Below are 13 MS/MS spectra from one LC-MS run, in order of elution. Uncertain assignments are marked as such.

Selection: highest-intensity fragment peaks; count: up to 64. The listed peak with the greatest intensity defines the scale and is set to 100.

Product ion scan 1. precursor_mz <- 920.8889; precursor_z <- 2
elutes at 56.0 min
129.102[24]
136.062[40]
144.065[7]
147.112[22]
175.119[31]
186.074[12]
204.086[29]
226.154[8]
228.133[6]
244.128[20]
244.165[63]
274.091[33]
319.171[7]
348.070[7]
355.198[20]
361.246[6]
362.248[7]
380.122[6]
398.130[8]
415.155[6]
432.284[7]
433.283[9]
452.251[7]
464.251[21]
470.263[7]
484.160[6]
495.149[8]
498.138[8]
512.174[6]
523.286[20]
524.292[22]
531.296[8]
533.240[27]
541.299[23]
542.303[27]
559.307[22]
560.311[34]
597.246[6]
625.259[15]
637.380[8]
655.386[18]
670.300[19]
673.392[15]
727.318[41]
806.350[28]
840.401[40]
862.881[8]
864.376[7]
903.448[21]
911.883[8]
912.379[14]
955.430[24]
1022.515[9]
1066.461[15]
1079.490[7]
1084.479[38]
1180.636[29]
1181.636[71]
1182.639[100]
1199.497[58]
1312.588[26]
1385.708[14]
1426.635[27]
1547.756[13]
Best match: NN[Deamidated]GQNLDEDLGHC[Carbamidomethyl]EPK
Reliability: strong
Labelled peaks:
y1-H2O+	129.102
y1+	147.112
y2-H2O+	226.154
y2+	244.165
y3-H2O+	355.198
b4-NH3+	398.130
b4+	415.155
internal-GHC[Carbamidomethyl]E	484.160
b5-NH3+	512.174
y4+	533.240
b6-NH3+	625.259
y5+	670.300
y6+	727.318
y14++	806.350
y7+	840.401
precursor-H2O++	911.883
precursor-NH3++	912.379
y8+	955.430
y9-H2O+	1066.461
y9+	1084.479
y10+	1199.497
y11+	1312.588
y12+	1426.635

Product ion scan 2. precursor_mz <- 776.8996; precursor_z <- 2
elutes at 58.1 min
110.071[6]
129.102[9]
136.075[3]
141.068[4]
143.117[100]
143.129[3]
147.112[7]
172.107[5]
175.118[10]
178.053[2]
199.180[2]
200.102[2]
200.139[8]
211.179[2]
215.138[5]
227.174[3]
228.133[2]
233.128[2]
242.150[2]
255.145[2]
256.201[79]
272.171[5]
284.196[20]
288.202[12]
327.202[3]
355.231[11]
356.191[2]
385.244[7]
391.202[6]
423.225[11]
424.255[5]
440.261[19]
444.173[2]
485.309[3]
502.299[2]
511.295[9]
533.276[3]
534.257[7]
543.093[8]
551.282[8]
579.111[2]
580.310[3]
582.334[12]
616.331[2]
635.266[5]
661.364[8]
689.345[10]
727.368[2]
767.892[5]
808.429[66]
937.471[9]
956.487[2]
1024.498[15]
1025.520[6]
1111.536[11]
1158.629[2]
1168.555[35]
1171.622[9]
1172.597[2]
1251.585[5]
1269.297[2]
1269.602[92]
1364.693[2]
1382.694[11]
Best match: [Carbamidomethyl]-ILTGSSEPEAAPAPR
Reliability: moderate
Labelled peaks:
a1+	143.117
y1+	175.118
internal-LT	215.138
y2-NH3+	255.145
a2+	256.201
y2+	272.171
b2+	284.196
y7++	356.191
b3+	385.244
b4-H2O+	424.255
y4+	440.261
y5+	511.295
y6+	582.334
b6+	616.331
precursor-H2O++	767.892
y8+	808.429
y9+	937.471
y10+	1024.498
y11+	1111.536
y12+	1168.555
y13-H2O+	1251.585
y13+	1269.602
y14+	1382.694

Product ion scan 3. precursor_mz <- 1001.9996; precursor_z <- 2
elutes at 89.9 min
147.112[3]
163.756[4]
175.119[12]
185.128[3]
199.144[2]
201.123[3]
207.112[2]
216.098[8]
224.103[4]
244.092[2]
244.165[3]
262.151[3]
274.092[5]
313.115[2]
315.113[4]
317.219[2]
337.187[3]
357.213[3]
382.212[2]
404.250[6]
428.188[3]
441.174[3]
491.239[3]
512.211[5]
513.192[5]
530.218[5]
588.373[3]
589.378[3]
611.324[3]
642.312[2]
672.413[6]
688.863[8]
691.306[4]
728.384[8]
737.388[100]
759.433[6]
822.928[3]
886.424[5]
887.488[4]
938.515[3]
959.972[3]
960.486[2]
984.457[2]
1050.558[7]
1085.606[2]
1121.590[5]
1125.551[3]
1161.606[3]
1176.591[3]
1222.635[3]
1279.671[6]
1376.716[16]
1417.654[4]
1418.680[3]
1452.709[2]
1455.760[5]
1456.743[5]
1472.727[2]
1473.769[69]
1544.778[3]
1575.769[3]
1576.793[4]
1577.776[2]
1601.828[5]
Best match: NTN[Deamidated]AGAPPGTAYQSPLSLSR
Reliability: strong
Labelled peaks:
y1+	175.119
internal-LS	201.123
b2+	216.098
internal-N[Deamidated]AG	244.092
y2+	262.151
b3-H2O+	313.115
b5-H2O+	441.174
b6-H2O+	512.211
b6-NH3+	513.192
b6+	530.218
y13++	688.863
y14-H2O++	728.384
y14++	737.388
y7+	759.433
y8+	887.488
y9+	1050.558
y10+	1121.590
y11+	1222.635
y12+	1279.671
y13+	1376.716
y14-H2O+	1455.760
y14-NH3+	1456.743
y14+	1473.769
y16+	1601.828

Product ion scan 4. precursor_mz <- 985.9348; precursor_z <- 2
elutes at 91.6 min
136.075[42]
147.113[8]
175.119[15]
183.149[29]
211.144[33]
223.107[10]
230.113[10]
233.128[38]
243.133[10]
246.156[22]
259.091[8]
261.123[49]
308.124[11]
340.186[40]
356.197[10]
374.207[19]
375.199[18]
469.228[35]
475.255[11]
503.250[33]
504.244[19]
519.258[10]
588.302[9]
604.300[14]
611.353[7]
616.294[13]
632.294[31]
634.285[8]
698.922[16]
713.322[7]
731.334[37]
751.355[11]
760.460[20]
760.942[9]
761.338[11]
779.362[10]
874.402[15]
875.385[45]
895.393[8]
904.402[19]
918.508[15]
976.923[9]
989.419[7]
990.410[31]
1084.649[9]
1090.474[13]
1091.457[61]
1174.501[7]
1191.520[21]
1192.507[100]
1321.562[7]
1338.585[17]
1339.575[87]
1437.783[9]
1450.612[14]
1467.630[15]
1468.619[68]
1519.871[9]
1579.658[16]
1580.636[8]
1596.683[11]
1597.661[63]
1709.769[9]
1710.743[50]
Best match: YPLEEFTTDNQQ[Deamidated]EEAR
Reliability: weak
Also possible: YPLEEFTTDNQ[Deamidated]QEEAR (very weak); YPLEEFTTDN[Deamidated]QQEEAR (very weak)
Labelled peaks for the leading candidate:
Y immonium	136.075
y1+	175.119
internal-PL-CO	183.149
internal-PL	211.144
a2+	233.128
internal-LE	243.133
y2+	246.156
internal-EE	259.091
b2+	261.123
internal-PLE	340.186
b3-H2O+	356.197
b3+	374.207
y3+	375.199
internal-PLEE	469.228
a4+	475.255
b4+	503.250
y4+	504.244
a5+	604.300
internal-PLEEF	616.294
b5+	632.294
y6+	761.338
b6+	779.362
y7+	875.385
y15-H2O++	895.393
y15++	904.402
precursor-H2O++	976.923
y8+	990.410
y9+	1091.457
y10-H2O+	1174.501
y10+	1192.507
b11-NH3+	1321.562
b11+	1338.585
y11+	1339.575
b12-NH3+	1450.612
b12+	1467.630
y12+	1468.619
y13-NH3+	1580.636
b13+	1596.683
y13+	1597.661
y14+	1710.743

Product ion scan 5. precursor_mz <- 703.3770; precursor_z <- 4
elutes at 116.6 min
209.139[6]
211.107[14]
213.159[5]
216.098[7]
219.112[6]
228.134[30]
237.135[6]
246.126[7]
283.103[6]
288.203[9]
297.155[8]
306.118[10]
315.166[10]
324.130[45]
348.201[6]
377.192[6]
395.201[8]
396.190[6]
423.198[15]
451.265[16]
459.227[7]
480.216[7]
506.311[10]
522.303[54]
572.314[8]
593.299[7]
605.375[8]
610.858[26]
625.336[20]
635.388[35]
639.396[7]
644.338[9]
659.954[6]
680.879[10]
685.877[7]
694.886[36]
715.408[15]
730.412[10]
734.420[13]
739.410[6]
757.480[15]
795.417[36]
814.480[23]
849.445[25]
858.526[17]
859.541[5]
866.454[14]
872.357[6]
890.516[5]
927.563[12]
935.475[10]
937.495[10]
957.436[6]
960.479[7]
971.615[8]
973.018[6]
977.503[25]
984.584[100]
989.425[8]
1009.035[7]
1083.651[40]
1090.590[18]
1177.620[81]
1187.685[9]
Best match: PIHTTILNPHVHVIGEDAAC[Carbamidomethyl]IAYIR
Reliability: strong
Labelled peaks:
y2+	288.203
b3+	348.201
y3+	451.265
y4+	522.303
b17+++	625.336
y5+	635.388
b12++	680.879
b13++	730.412
y6+	795.417
y7+	866.454
b8+	890.516
y8+	937.495
b18++	973.018

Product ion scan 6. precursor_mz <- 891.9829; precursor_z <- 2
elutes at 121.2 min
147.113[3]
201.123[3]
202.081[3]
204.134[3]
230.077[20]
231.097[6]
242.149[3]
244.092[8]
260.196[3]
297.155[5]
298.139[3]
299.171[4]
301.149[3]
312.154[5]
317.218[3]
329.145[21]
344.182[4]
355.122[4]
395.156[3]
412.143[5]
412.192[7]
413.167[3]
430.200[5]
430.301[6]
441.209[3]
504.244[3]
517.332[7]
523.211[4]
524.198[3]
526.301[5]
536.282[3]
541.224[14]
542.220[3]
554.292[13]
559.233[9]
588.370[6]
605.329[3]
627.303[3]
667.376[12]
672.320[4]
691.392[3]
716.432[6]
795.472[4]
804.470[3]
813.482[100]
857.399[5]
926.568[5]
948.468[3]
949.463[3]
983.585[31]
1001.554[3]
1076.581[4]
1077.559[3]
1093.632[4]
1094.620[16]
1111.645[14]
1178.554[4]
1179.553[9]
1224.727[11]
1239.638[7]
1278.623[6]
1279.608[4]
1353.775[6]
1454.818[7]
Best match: N[Deamidated]NVTEIQGIPGAASGLIK
Reliability: weak
Also possible: NN[Deamidated]VTEIQGIPGAASGLIK (weak)
Labelled peaks for the leading candidate:
y1+	147.113
internal-VT	201.123
a2+	202.081
b2+	230.077
internal-TE	231.097
internal-IQ	242.149
y2+	260.196
internal-PGAA	297.155
internal-IQG	299.171
a3+	301.149
b3+	329.145
internal-TEI	344.182
b4-NH3+	413.167
y4+	430.301
internal-PGAASG	441.209
y5+	517.332
b5-H2O+	541.224
b5+	559.233
y6+	588.370
b6+	672.320
y8+	716.432
y9-H2O+	795.472
y9+	813.482
b8+	857.399
y10+	926.568
y11+	983.585
y12-H2O+	1093.632
y12-NH3+	1094.620
y12+	1111.645
y13+	1224.727
y14+	1353.775
y15+	1454.818

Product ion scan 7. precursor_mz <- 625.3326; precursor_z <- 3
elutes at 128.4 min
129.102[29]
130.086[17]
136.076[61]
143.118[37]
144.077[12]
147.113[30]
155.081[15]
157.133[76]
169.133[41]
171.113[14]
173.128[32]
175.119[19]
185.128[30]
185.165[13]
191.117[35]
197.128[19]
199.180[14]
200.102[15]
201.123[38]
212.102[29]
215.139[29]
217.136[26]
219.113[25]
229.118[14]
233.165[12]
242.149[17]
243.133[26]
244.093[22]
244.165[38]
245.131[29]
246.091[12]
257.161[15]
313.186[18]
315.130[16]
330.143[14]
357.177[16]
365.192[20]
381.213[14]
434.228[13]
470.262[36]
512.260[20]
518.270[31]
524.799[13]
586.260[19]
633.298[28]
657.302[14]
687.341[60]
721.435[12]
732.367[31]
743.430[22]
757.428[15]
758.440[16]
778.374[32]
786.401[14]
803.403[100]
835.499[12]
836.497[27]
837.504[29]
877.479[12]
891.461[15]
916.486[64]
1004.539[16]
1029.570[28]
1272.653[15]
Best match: ALQAFADQLIAVDHYAK
Reliability: very strong
Labelled peaks:
y1-H2O+	129.102
y1-NH3+	130.086
Y immonium	136.076
y1+	147.113
a2+	157.133
b2+	185.128
y2-NH3+	201.123
b3+	313.186
internal-ADQ	315.130
internal-DQL	357.177
y3+	381.213
internal-DQLI	470.262
y4+	518.270
y5+	633.298
y6+	732.367
y7+	803.403
y8+	916.486
y9+	1029.570
y11+	1272.653

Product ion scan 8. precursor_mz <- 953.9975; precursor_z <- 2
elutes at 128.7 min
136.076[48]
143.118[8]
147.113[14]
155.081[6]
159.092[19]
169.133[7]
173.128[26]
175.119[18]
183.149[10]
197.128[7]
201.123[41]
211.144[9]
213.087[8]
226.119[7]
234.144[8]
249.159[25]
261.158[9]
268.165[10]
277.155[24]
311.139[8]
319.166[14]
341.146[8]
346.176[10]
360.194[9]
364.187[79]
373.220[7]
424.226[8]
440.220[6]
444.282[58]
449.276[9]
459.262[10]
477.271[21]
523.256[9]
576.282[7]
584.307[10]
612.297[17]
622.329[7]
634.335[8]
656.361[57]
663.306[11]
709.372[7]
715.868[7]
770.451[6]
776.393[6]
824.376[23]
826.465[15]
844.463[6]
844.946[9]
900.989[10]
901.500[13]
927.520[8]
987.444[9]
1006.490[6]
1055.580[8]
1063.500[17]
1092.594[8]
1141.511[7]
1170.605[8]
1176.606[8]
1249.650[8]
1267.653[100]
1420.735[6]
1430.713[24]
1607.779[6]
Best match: TVYLYPN[Deamidated]QTGLPDPLSK
Reliability: very strong
Labelled peaks:
Y immonium	136.076
y1+	147.113
a2+	173.128
internal-LP-CO	183.149
b2+	201.123
internal-LP	211.144
internal-PN[Deamidated]	213.087
y2+	234.144
internal-YL-CO	249.159
internal-GLP	268.165
internal-YL	277.155
internal-PN[Deamidated]Q	341.146
b3-H2O+	346.176
b3+	364.187
internal-YLY	440.220
y4+	444.282
a4+	449.276
b4-H2O+	459.262
b4+	477.271
internal-PN[Deamidated]QTGL	612.297
b5-H2O+	622.329
y12++	634.335
y6+	656.361
y13++	715.868
y8+	826.465
y9+	927.520
y10+	1055.580
b9-H2O+	1063.500
y11+	1170.605
y12-H2O+	1249.650
y12+	1267.653
y13+	1430.713

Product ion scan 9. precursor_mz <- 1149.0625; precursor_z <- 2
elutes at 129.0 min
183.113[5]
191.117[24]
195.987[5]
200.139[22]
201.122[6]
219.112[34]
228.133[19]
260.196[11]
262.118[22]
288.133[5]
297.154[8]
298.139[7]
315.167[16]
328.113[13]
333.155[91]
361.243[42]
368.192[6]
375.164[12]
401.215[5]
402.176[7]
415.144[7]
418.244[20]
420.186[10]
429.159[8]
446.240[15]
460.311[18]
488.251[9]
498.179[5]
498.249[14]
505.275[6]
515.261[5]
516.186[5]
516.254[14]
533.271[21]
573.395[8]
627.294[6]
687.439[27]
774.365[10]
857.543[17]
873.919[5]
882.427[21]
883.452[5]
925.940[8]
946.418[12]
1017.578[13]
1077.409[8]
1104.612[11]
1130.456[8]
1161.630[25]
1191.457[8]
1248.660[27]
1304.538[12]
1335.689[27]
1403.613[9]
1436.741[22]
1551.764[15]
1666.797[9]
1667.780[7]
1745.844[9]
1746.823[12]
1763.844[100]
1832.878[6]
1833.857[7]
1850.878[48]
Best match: AFNISPN[Deamidated]DTSSGSC[Carbamidomethyl]GINLVTLK with an M+1 precursor
Reliability: strong
Labelled peaks:
internal-IS-H2O	183.113
a2+	191.117
internal-NI-CO	200.139
internal-IS	201.122
b2+	219.112
internal-NI	228.133
y2+	260.196
internal-FN	262.118
internal-NIS-H2O	297.154
internal-NIS	315.167
internal-PN[Deamidated]D	328.113
b3+	333.155
y3+	361.243
internal-SPN[Deamidated]D	415.144
a4+	418.244
internal-PN[Deamidated]DT	429.159
b4+	446.240
y4+	460.311
a5+	505.275
b5-H2O+	515.261
b5+	533.271
y5+	573.395
y6+	687.439
y8+	857.543
y17-NH3++	873.919
y17++	882.427
y18++	925.940
y9+	1017.578
y10+	1104.612
y11+	1161.630
y12+	1248.660
y13+	1335.689
y14+	1436.741
y15+	1551.764
y16+	1666.797
y17-H2O+	1745.844
y17-NH3+	1746.823
y17+	1763.844
y18-H2O+	1832.878
y18-NH3+	1833.857
y18+	1850.878

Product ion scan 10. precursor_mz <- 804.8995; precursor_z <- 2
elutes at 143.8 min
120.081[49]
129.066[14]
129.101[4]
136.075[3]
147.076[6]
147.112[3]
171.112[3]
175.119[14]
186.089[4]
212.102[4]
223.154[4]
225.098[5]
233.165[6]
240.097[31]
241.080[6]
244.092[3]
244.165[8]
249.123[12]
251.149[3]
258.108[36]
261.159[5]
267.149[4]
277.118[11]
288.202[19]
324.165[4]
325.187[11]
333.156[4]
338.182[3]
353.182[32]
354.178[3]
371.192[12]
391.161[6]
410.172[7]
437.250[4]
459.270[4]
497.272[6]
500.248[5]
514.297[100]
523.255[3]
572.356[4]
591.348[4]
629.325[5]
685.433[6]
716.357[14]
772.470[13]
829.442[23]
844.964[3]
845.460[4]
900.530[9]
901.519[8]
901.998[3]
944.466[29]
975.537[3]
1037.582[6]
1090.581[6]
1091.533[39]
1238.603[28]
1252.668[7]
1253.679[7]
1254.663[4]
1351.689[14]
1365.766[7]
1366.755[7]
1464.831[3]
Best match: EQLFFN[Deamidated]LSDPELR
Reliability: very strong
Labelled peaks:
F immonium	120.081
y1+	175.119
internal-LF-CO	233.165
b2-H2O+	240.097
b2-NH3+	241.080
b2+	258.108
internal-LF	261.159
y2+	288.202
b3-H2O+	353.182
b3+	371.192
internal-FFN[Deamidated]	410.172
y4-NH3+	497.272
b4-H2O+	500.248
y4+	514.297
internal-LFFN[Deamidated]	523.255
y5+	629.325
y6+	716.357
y7+	829.442
y8+	944.466
y9+	1091.533
y10+	1238.603
y11+	1351.689

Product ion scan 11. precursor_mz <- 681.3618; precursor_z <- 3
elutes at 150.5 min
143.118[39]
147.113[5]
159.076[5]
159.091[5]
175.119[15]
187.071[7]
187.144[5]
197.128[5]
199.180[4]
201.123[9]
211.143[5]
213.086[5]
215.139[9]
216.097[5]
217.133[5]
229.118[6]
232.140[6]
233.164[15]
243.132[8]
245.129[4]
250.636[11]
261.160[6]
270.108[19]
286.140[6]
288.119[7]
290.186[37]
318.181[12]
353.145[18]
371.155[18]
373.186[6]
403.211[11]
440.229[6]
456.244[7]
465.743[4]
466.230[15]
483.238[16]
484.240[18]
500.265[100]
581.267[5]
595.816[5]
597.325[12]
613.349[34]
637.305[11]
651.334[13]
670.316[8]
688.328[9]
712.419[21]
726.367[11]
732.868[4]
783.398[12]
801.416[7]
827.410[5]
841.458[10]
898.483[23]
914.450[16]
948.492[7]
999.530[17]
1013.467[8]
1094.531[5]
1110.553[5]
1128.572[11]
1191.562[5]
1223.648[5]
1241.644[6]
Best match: [Carbamidomethyl]-IFPGDTILETGEVIPPMR
Reliability: moderate
Labelled peaks:
a1+	143.118
internal-TG	159.076
y1+	175.119
internal-GE	187.071
internal-TI-CO	187.144
internal-TI-H2O	197.128
internal-EV-CO	201.123
internal-IP	211.143
internal-TI	215.139
internal-FP-CO	217.133
internal-EV	229.118
internal-LE	243.132
internal-FP	245.129
y4++	250.636
internal-PGD	270.108
internal-GEV	286.140
internal-ETG	288.119
a2+	290.186
b2+	318.181
internal-PGDT	371.155
y3+	403.211
y4-NH3+	483.238
internal-PGDTI	484.240
y4+	500.265
internal-PGDTIL	597.325
y5+	613.349
b6-H2O+	670.316
b6+	688.328
y6+	712.419
b7-H2O+	783.398
b7+	801.416
y7+	841.458
y8+	898.483
y9+	999.530
y10-H2O+	1110.553
y10+	1128.572
y11-H2O+	1223.648
y11+	1241.644

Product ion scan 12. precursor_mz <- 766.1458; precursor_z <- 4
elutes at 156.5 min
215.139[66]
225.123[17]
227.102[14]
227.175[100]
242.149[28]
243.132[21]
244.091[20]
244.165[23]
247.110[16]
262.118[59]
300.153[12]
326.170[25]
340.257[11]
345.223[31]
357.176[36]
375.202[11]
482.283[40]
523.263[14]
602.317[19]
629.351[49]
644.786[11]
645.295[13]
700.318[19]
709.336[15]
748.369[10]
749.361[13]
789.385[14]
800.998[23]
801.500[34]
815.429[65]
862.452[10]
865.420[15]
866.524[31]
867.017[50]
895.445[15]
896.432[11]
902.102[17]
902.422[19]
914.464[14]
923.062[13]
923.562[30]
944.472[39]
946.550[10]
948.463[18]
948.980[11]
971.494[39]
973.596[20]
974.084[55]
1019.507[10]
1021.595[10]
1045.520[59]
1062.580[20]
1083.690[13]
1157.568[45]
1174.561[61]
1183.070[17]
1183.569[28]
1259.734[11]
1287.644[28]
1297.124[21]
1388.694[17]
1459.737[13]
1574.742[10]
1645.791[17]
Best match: ILLQDLSSSAHHLAN[Deamidated]ATLETEWFHGLR with an M+1 precursor
Reliability: strong
Labelled peaks:
b2+	227.175
internal-LAN[Deamidated]	300.153
b3+	340.257
y3+	345.223
internal-LQD	357.176
y4+	482.283
y8++	523.263
y5+	629.351
y6+	815.429
y7+	944.472
y16++	948.463
y8+	1045.520
y9+	1174.561
y21++	1183.070
y21++ M+1	1183.569
y10+	1287.644
y23++	1297.124
y11+	1388.694
y12+	1459.737
y13+	1574.742
y14+	1645.791

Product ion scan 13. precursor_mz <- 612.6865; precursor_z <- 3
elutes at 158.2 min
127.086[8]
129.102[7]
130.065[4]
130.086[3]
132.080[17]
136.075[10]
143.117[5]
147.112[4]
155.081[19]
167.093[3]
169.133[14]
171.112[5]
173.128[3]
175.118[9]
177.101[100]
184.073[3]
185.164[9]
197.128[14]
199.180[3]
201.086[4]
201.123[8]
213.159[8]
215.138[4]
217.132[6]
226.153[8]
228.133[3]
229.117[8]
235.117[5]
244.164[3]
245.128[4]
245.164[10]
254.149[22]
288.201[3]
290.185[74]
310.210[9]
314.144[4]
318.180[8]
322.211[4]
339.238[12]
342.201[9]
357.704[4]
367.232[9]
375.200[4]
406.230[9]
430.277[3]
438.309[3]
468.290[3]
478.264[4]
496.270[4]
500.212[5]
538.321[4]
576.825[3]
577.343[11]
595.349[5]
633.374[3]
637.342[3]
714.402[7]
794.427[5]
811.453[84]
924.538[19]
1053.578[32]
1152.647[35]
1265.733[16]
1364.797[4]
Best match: [Carbamidomethyl]-FLGPVIVEIPHFAALR
Reliability: moderate
Labelled peaks:
internal-GP-CO	127.086
internal-LG-CO	143.117
internal-GP	155.081
internal-PV-CO	169.133
internal-LG	171.112
y1+	175.118
a1+	177.101
internal-VI-CO	185.164
internal-PV	197.128
internal-VE-CO	201.123
internal-VI	213.159
internal-VE	229.117
internal-PH	235.117
internal-GPV	254.149
y2+	288.201
a2+	290.185
internal-PVI	310.210
b2+	318.180
internal-IVE	342.201
y6++	357.704
internal-LGPV	367.232
b3+	375.200
y7++	406.230
y4+	430.277
internal-PVIVE	538.321
y10++	576.825
y5+	577.343
y11++	633.374
internal-PHFAAL	637.342
y6+	714.402
y7-NH3+	794.427
y7+	811.453
y8+	924.538
y9+	1053.578
y10+	1152.647
y11+	1265.733
y12+	1364.797

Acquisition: Sample organism: Mus musculus. The sample: genotype: wild type. Proteolysis was carried out with trypsin. Fragmentation: HCD; instrument: Q Exactive Plus.